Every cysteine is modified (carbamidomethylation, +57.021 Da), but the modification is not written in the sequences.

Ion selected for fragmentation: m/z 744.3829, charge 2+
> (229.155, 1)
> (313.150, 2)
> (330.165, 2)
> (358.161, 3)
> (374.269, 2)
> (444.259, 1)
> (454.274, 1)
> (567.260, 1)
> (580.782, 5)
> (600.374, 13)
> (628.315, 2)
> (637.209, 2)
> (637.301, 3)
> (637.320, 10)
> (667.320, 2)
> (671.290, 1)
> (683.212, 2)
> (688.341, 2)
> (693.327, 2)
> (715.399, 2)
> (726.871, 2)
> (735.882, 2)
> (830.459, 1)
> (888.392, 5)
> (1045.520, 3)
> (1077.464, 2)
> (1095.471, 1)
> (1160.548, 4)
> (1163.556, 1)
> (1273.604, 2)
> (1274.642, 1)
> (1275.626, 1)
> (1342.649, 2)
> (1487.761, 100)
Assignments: 374.269 y3 +KVK | 600.374 y5 +PE | 715.399 y6 +D | 1045.520 y9 +ESN | 1160.548 y10 +D | 580.782 y10++ | 637.320 y11++ +I | 888.392 b8 | 229.155 y2-NH3 | 628.315 y11-H2O++ | 735.882 p-NH3++ | 1487.761 p | 330.165 internal TID | 358.161 internal IDE
Top hit: ITIDESNDPEKVK
Confidence: high
Alternative assignments: -
Modifications: none; Chemical formula: C63H106N16O25; Theoretical neutral mass: 1486.7515 Da; Mass error: -0.2 ppm; Intensity explained: 83%; Protein match: Membrane fusion protein, multidrug efflux system (SAMN05444388_102477, A0A1M5JDU9); Measured neutral mass: 1486.751 Da

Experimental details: Material from Flavobacterium johnsoniae was analysed. Recorded for this sample: medium: CYE medium. Digestion: trypsin. The mass spectrometer was timsTOF Pro.